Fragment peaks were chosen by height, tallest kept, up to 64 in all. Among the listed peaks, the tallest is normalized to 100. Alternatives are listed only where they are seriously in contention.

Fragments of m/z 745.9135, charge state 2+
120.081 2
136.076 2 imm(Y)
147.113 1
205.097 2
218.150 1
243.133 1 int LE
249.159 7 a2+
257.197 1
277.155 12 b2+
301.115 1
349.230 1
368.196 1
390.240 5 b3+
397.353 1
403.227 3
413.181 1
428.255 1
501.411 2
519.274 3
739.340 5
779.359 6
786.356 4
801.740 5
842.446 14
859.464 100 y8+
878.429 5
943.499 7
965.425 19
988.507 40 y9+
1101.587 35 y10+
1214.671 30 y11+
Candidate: IYLLEPTNATLSR (90%)
Molecular formula: C67H111N17O21 | Matched intensity: 73% | Backbone bonds with an ion: 4 of 12 | Protein match: Clathrin adaptor alpha/beta/gamma-adaptin appendage Ig-like subdomain domain-containing protein (CHLRE_12g488850v5, A0A2K3D282) | Location: 564-576 | Species: Chlamydomonas reinhardtii | Measured neutral mass: 1489.812 Da

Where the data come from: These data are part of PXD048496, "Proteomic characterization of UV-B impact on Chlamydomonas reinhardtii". This one is from Chlamydomonas reinhardtii. Sample conditions: material: cells, membrane-enriched pellet; treatment: control (UV-B blocked); time: 16 h; medium: High Salt Medium. Protein cleavage by trypsin. The instrument was Q Exactive HF.